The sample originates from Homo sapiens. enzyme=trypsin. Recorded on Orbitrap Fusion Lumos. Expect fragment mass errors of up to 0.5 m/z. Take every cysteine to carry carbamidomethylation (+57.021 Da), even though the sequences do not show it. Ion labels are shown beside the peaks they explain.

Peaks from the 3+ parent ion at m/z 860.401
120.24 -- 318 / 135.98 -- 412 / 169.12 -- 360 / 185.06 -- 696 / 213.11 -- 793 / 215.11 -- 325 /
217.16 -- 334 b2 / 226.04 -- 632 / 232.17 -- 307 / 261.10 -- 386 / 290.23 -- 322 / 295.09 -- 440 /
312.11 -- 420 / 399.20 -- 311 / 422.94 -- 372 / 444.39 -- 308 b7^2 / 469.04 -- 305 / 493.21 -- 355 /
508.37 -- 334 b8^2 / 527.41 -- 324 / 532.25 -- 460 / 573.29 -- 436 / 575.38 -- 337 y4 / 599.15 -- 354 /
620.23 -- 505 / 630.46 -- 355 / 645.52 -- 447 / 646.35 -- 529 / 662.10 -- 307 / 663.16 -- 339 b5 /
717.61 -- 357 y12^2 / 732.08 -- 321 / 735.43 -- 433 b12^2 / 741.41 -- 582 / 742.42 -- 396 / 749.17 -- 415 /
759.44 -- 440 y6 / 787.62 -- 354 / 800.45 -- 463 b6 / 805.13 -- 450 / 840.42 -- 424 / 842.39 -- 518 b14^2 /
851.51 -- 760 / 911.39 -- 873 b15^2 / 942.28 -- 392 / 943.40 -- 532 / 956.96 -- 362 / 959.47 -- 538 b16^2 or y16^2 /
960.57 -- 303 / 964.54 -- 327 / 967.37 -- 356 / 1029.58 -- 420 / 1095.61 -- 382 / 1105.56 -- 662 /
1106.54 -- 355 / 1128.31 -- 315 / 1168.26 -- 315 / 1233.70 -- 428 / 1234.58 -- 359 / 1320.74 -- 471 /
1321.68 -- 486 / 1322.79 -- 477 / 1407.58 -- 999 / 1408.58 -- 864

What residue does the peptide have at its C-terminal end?
Arginine (R)

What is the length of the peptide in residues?
21 residues in total.

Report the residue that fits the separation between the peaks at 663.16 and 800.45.
A difference of 137.29 is observed; it matches histidine (H), residue mass 137.06.

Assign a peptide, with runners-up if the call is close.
{"DTMEWHSQMHSVTLHPSTWLR": "secure, 99%"}

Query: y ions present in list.
y4, y6 and y12.

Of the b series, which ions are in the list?
b2, b5, b6, b7, b8, b12, b14 and b15.